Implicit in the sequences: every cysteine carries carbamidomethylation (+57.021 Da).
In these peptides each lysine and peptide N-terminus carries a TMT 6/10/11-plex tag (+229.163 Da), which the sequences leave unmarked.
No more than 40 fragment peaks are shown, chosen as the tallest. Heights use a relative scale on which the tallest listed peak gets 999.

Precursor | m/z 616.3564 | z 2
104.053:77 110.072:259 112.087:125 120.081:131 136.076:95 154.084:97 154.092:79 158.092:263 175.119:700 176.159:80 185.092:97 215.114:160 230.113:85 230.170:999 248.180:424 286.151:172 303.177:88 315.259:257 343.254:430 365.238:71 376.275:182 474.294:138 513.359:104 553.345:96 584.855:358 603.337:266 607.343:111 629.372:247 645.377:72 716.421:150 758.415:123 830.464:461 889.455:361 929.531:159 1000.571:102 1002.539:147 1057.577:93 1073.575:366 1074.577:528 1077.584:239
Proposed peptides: {"LMELNVAGR": 0.99}
Molecular formula: C50[13C]4H95N14[15N]O15S | Monoisotopic mass: 1230.6957 Da | Backbone bonds with an ion: 8 of 8 | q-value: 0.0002 | Measured neutral mass: 1230.698 Da | Stretches of unproven order: none
Interpreted peaks: M immonium = 104.05, R-NH3 immonium = 112.09, y1-NH3 = 158.09, y1 = 175.12, y2-NH3 = 215.11, whole tag = 230.17, y3-NH3 = 286.15, y3 = 303.18, a1 = 315.26, b1 = 343.25, b2 = 474.29, b3 = 603.34, prec-H2O++ = 607.34, y6 = 629.37, b4 = 716.42, y7 = 758.42, b5 = 830.46, y8 = 889.46, b6 = 929.53, b7 = 1000.57

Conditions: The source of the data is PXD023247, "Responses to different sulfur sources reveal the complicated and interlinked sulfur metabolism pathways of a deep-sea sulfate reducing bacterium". Organism: Oceanidesulfovibrio marinus. Sample conditions: run type: fraction series; strain: CS1; material: cells. Enzymatic digestion was performed using trypsin. Instrument and fragmentation method: Q Exactive Plus, HCD.